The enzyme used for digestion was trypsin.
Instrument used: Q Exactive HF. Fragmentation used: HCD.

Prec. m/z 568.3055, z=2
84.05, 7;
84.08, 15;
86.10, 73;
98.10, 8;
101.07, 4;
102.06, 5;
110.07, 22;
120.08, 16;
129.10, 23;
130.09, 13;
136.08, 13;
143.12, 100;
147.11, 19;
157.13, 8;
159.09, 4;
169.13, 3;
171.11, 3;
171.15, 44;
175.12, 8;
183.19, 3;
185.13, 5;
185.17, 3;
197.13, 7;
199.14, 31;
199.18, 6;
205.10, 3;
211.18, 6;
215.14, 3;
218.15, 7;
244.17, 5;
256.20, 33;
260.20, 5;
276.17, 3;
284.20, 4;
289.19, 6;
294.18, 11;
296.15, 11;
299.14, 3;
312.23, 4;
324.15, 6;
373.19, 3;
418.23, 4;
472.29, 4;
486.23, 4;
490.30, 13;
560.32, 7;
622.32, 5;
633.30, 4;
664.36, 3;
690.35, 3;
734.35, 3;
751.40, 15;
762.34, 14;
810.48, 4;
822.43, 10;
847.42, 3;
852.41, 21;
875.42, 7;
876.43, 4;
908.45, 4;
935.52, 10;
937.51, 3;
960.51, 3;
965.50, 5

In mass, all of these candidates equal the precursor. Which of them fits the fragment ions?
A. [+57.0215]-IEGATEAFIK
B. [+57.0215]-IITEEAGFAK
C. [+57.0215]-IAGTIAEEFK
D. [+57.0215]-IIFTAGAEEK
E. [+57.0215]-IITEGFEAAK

Choice E, [+57.0215]-IITEGFEAAK.

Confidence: 90%
Ions assigned:
a1 143.12
immonium L/I 86.10
a2 256.20
y1-18 129.10
y8 852.41
y1 147.11
immonium F 120.08
immonium K-17 84.08
y1-17 130.09
y2 218.15
immonium E-18 84.05
internal IT-18 197.13
y3 289.19
y6 622.32
immonium E 102.06
y9 965.50
y4 418.23
b2 284.20
internal GF 205.10
internal IT 215.14
b7 847.42
b1 171.11